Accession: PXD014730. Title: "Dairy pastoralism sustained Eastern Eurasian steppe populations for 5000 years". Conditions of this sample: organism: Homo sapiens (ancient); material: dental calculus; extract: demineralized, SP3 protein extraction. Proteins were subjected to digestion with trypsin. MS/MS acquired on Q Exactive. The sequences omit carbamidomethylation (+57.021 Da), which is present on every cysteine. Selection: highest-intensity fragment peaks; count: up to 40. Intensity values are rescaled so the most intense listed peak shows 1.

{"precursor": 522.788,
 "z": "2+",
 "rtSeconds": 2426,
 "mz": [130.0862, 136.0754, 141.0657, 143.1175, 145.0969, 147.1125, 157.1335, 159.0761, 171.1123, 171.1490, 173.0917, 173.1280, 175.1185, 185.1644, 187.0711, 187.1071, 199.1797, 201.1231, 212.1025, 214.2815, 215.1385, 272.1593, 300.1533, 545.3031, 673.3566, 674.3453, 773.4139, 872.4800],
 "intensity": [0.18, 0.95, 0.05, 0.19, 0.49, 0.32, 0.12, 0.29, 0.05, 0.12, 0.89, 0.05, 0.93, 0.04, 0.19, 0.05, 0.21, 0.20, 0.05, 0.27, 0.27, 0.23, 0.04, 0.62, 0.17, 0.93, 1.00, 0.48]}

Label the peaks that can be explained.
143.1175: int(AV-CO)
145.0969: a2
159.0761: int(EG-CO)
171.1123: int(AV)
173.0917: b2
175.1185: y1
187.0711: int(EG)
272.1593: b3
300.1533: int(EGL)
545.3031: y5
674.3453: y6
773.4139: y7
872.4800: y8

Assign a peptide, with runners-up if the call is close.
TAVVEGLAQ(deam)R
Assignment confidence: 0.95
Runners-up: none in contention

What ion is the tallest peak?
m/z 773.4139 represents y7, namely the last 7 residues (VEGLAQR), charge 1+.